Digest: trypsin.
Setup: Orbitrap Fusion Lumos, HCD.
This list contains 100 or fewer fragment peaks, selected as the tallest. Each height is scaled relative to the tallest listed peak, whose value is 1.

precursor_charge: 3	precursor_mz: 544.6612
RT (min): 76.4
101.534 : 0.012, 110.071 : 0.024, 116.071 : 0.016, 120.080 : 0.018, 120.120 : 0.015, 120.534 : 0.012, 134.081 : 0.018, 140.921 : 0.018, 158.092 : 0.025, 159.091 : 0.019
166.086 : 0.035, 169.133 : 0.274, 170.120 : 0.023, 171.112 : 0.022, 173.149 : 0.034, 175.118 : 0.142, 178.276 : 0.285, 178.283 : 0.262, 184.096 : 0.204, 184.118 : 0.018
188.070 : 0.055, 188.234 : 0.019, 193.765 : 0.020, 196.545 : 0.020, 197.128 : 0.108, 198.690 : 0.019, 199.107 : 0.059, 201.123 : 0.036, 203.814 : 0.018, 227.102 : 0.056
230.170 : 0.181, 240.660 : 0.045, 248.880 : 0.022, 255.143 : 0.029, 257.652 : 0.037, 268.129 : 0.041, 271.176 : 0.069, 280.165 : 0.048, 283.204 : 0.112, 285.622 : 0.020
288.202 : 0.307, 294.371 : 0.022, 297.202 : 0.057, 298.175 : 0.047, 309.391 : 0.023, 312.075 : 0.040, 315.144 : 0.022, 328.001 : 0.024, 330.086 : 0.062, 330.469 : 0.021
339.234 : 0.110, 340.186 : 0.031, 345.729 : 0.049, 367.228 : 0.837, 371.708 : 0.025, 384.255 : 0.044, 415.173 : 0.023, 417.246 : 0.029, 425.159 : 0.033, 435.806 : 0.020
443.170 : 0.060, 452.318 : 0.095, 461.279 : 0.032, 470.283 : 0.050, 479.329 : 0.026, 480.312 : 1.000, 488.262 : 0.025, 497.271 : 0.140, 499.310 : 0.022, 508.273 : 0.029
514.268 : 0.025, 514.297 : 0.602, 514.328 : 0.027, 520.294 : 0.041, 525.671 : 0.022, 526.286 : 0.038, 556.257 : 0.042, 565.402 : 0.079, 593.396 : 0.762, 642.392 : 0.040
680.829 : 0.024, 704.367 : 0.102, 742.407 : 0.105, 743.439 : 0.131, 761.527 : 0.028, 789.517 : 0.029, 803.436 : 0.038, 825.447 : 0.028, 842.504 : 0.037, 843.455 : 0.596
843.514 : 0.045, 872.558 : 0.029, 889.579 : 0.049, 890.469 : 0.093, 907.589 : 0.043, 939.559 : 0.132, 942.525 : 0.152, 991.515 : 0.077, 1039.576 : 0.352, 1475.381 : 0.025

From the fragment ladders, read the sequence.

The precursor's neutral mass is 1630.962 Da, given m/z 544.6612 and charge 3+.

For the y series, read from the C-terminus and start from water plus a proton (19.018):
y1 175.118: +156.100 = R
y2 288.202: +113.084 = L/I
y3 417.246: +129.044 = E
y4 514.297: +97.051 = P
y? 742.407: +228.110 = a gap (could be D + L/I, or E + V, or M + P, in either order)
y? 843.455: +101.048 = T
y? 942.525: +99.070 = V
y? 1039.576: +97.051 = P
Interval from the last y ion to the full peptide (MH+): 592.39 = a stretch of undetermined residues

b series, read from the N-terminus, starting from a proton (1.007):
b1 367.228: +366.221 = H with the terminal +229.16
b2 480.312: +113.084 = L/I
b3 593.396: +113.084 = L/I
b5 789.517: +196.121 = a gap (could be P + V, in either order)

Sequence with mass gaps: [TMT6plex]-HLLPVT[228.110]PELR. Each L may be isoleucine.

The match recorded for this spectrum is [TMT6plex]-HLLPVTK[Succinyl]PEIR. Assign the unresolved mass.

K[Succinyl] weighs 228.111, for the gap of 228.110.
Total: 1630.961 Da calculated, 1630.962 Da from the precursor.

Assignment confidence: fairly high
Peak assignments: imm(H) (110.071), y1-NH3 (158.092), int PV-CO (169.133), y1 (175.118), b1²⁺ (184.118), int PV (197.128), int PE-CO (199.107), int VT (201.123), int PE (227.102), whole tag (230.170), b2²⁺ (240.660), y4²⁺ (257.652), y2-NH3 (271.176), int PVT-H2O (280.165), y2 (288.202), b3²⁺ (297.202), int PVT (298.175), a1 (339.234), int PEI (340.186), b4²⁺ (345.729), b1 (367.228), y5²⁺ (371.708), y3 (417.246), a2 (452.318), b2 (480.312), y4-NH3 (497.271), y4 (514.297), y8²⁺ (520.294), int PVTK[Succinyl] (526.286), int TK[Succinyl]PE (556.257), a3 (565.402), b3 (593.396), y5 (742.407), a5 (761.527), b5 (789.517), y6-H2O (825.447), y6 (843.455), b6-H2O (872.558), y7 (942.525), y8 (1039.576)